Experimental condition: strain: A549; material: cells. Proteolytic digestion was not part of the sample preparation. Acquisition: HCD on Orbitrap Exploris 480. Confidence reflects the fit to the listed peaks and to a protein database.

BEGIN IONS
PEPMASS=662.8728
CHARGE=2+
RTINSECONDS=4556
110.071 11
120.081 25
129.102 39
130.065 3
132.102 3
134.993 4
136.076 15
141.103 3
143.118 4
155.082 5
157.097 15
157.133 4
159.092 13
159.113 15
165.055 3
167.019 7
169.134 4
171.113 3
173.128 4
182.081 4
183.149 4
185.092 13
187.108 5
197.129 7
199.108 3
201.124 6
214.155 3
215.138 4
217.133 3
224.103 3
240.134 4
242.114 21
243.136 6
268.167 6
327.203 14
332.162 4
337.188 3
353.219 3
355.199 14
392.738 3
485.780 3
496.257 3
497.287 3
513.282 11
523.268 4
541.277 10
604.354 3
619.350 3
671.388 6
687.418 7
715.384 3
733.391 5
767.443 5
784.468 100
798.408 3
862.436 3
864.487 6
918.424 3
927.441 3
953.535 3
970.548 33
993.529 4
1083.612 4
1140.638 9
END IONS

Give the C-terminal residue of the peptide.
Leucine or isoleucine, symbol L/I.

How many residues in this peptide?
The peptide is 13 residues long.

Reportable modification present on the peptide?
Negative.

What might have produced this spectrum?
{"SPGLWPGAGTIRL": "almost certain"}

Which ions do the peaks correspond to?
132.102 = y1, 143.118 = internal GL-28, 155.082 = internal PG, 157.097 = a2, 159.092 = immonium W, 171.113 = internal GL, 185.092 = b2, 197.129 = internal TI-18, 215.138 = internal TI, 224.103 = b3-18, 242.114 = b3, 268.167 = internal PGL, 327.203 = a4, 337.188 = b4-18, 355.199 = b4, 392.738 = y8^2+, 485.780 = y9^2+, 513.282 = a5, 523.268 = b5-18, 541.277 = b5, 619.350 = y12^2+, 687.418 = y7, 767.443 = y8-17, 784.468 = y8, 970.548 = y9

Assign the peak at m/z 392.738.
m/z 392.738 is due to y8^2+, that is, the last 8 residues (PGAGTIRL), charge 2+.

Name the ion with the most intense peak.
What appears at m/z 784.468 is y8, namely the last 8 residues (PGAGTIRL), charge 1+.

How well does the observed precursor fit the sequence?
Referenced to the computed m/z of 662.8722, the error is +0.9 ppm.